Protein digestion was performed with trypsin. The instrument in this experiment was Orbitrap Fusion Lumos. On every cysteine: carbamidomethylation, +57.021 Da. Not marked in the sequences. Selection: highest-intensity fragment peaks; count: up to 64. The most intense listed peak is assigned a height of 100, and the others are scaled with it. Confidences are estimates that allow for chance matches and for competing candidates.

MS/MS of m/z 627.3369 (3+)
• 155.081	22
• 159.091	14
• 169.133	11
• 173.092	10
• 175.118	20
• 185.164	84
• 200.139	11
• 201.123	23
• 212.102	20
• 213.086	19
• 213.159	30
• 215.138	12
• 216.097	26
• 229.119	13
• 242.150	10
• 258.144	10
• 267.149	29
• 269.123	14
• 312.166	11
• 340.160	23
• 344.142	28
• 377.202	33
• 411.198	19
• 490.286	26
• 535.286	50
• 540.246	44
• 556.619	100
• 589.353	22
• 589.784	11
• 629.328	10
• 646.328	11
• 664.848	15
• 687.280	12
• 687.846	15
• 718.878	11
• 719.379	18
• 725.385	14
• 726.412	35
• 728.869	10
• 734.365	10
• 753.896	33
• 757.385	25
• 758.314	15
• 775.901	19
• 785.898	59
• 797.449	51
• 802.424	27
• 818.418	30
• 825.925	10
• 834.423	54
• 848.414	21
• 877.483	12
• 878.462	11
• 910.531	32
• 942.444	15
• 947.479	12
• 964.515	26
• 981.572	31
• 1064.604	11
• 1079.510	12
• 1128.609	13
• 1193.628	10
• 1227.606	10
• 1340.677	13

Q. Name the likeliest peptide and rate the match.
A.
1) LVPGGGAAEM[+15.9949]ALAHVLTEK: 0.99

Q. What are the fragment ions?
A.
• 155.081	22 [?]
• 159.091	14 [?]
• 169.133	11 [?]
• 173.092	10 [?]
• 175.118	20 [?]
• 185.164	84 [a2]
• 200.139	11 [?]
• 201.123	23 [?]
• 212.102	20 [int. PGG]
• 213.086	19 [?]
• 213.159	30 [b2]
• 215.138	12 [?]
• 216.097	26 [?]
• 229.119	13 [?]
• 242.150	10 [?]
• 258.144	10 [y2-H2O]
• 267.149	29 [?]
• 269.123	14 [int. PGGG]
• 312.166	11 [?]
• 340.160	23 [int. PGGGA]
• 344.142	28 [?]
• 377.202	33 [y3]
• 411.198	19 [int. PGGGAA]
• 490.286	26 [y4]
• 535.286	50 [?]
• 540.246	44 [?]
• 556.619	100 [y17+++]
• 589.353	22 [y5]
• 589.784	11 [?]
• 629.328	10 [y11++]
• 646.328	11 [b14++]
• 664.848	15 [y12++]
• 687.280	12 [?]
• 687.846	15 [?]
• 718.878	11 [?]
• 719.379	18 [?]
• 725.385	14 [y15-CH4SO++]
• 726.412	35 [y6]
• 728.869	10 [y14++]
• 734.365	10 [?]
• 753.896	33 [y16-CH4SO++]
• 757.385	25 [y15++]
• 758.314	15 [?]
• 775.901	19 [?]
• 785.898	59 [y16++]
• 797.449	51 [y7]
• 802.424	27 [y17-CH4SO++]
• 818.418	30 [?]
• 825.925	10 [?]
• 834.423	54 [y17++]
• 848.414	21 [?]
• 877.483	12 [?]
• 878.462	11 [?]
• 910.531	32 [y8]
• 942.444	15 [?]
• 947.479	12 [?]
• 964.515	26 [?]
• 981.572	31 [y9]
• 1064.604	11 [y10-CH4SO]
• 1079.510	12 [?]
• 1128.609	13 [y10]
• 1193.628	10 [?]
• 1227.606	10 [?]
• 1340.677	13 [?]